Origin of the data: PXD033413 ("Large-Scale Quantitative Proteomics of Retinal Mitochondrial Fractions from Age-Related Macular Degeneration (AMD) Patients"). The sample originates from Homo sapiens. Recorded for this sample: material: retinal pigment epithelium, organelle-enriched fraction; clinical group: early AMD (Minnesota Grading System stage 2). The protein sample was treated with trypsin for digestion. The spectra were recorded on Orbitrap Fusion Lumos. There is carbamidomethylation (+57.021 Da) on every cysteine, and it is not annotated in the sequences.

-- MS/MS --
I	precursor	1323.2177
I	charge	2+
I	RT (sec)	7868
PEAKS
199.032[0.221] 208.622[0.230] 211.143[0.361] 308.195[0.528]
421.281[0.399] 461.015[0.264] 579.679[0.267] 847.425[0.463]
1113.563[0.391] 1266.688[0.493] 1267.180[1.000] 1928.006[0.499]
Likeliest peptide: LPPLPVTPGMEGAGVVIAVGEGVSDRK (60%)
Fragment matches: 847.425 (y8), 1928.006 (y20), 1266.688 (y26^2), 211.143 (b2), 308.195 (b3), 421.281 (b4), 1267.180 (y26^2 13C)